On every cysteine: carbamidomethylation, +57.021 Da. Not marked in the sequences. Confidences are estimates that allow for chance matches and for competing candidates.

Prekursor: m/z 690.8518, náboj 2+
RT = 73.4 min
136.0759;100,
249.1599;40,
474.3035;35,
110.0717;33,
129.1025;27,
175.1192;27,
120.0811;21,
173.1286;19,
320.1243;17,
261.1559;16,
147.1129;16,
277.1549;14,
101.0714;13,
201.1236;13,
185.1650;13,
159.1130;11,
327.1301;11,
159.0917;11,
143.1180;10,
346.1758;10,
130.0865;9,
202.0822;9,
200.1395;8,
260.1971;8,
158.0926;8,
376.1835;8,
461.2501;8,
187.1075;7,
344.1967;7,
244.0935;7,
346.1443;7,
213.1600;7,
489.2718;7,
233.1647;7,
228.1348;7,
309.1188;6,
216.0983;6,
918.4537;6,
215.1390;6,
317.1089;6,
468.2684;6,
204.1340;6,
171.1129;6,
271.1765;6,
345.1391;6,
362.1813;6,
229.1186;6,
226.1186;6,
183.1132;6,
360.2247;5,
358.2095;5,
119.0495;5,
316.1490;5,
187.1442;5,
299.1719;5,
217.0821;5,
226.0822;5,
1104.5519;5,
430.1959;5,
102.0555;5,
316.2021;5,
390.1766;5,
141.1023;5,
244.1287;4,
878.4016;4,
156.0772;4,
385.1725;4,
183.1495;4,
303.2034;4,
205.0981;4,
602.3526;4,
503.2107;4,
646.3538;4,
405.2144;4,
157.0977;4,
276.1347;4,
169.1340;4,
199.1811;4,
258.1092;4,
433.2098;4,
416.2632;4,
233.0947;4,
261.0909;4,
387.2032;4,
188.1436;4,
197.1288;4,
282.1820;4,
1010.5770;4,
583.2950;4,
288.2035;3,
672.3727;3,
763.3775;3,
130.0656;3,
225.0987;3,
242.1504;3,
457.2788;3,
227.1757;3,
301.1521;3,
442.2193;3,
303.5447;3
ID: YLSVNSDILDNK (confident)
Theoretical neutral mass: 1379.6933 Da | Mass error: -3.0 ppm | Explained intensity: 33% | Backbone bonds with an ion: 7 of 11 | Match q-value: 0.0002 | Measured neutral mass: 1379.689 Da
Ion assignments: 136.0759 -> imm Y, 249.1599 -> a2, 129.1025 -> y1-H2O, 261.1559 -> y2, 147.1129 -> y1, 277.1549 -> b2, 346.1758 -> b3-H2O, 130.0865 -> y1-NH3, 376.1835 -> y3, 489.2718 -> y4, 918.4537 -> y8, 317.1089 -> int(NSD), 316.1490 -> int(SDI), 1104.5519 -> y10, 430.1959 -> int(NSDI), 244.1287 -> y2-NH3, 602.3526 -> y5, 301.1521 -> int(SVN)

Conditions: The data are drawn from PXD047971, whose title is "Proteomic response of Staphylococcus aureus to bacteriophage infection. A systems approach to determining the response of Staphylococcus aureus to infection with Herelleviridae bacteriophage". Biological source: Staphylococcus aureus. The study asks how a phage-resistant clinical Staphylococcus aureus strain of sequence type 239 responds to infection with a Herelleviridae phage. Exponential cultures were either infected with phage vB_SauM-515A1 at MOI 10 or left uninfected for 30 min, in three biological replicates, and analysed by proteomics alongside transcriptomics. Experimental condition: strain: SA191REV (sequence type 239); material: cells; medium: LB. The digestion used trypsin. MS/MS acquired on Q Exactive HF.